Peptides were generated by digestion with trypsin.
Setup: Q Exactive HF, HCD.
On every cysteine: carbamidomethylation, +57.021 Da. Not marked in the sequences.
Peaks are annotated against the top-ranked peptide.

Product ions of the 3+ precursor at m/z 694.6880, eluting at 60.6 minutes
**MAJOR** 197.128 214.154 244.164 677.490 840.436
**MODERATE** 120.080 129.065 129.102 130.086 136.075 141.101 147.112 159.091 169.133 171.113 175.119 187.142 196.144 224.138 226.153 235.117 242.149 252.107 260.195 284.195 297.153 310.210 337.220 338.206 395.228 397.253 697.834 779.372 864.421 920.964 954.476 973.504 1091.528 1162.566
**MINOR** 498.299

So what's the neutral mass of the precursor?
2081.042 Da, where the mass equals 3 times (m/z − 1.00728).

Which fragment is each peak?
y1 (147.112), y2 (260.195), y3 (397.253), y4 (498.299), y7 (840.436), y8 (954.476), y9 (1091.528), y10 (1162.566), y12 2+ (697.834), y13 2+ (779.372), y15 2+ (864.421), y16 2+ (920.964), b2 (242.149), y1-H2O (129.102), y1-NH3 (130.086), b2-H2O (224.138), b3-H2O (337.220), b3-NH3 (338.206), b4-NH3 (395.228), b9-H2O (973.504), a2 (214.154), internal IG (171.113), internal HN (252.107), internal LIG (284.195), imm(Y) (136.075)

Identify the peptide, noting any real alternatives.
QLIGLYTMAHNPNMTHLK
Certainty: 0.99

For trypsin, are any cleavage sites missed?
The peptide contains none.

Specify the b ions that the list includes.
b2.